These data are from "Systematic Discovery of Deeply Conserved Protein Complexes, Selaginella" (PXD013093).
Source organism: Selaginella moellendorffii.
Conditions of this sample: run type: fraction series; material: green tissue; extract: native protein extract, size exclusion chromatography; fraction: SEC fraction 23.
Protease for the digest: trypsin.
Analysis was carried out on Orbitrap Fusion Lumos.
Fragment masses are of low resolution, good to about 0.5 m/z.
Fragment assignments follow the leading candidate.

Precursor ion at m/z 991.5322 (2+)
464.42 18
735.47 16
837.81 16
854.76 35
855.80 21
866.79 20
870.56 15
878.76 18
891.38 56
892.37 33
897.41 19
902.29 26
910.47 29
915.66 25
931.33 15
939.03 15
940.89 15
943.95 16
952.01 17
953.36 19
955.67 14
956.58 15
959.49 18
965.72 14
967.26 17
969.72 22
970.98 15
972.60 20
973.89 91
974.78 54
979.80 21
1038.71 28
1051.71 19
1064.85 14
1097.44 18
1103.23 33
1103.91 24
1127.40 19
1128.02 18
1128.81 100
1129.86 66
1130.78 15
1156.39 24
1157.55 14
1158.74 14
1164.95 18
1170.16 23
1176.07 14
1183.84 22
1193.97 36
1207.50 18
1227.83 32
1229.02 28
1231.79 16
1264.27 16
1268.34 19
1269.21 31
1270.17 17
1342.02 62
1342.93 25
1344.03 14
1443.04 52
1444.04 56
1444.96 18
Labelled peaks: y4 (464.42) | b8 (854.76) | b8 M+1 (855.80) | y8 (866.79) | y16 2+ (878.76) | b9 (969.72) | y10 (1128.81) | y10 M+1 (1129.86) | y11 (1227.83) | y11 M+1 (1229.02) | y12 (1342.02) | y12 M+1 (1342.93) | y13 (1443.04) | y13 M+1 (1444.04)
ID: ILVDVTNVDM[Oxidation]TTTVLGFK
Estimated confidence: 90%
Competing matches: none found
Modified residues: oxidation on M10 | Monoisotopic mass: 1981.0442 Da | Precursor mass error: +2.9 ppm | Bonds covered: 8 of 17 | Source protein: (S)-2-hydroxy-acid oxidase (SELMODRAFT_266585, D8QNN2) | Residues whose order the peaks leave open: V3-V5, T11-V14, L15-K18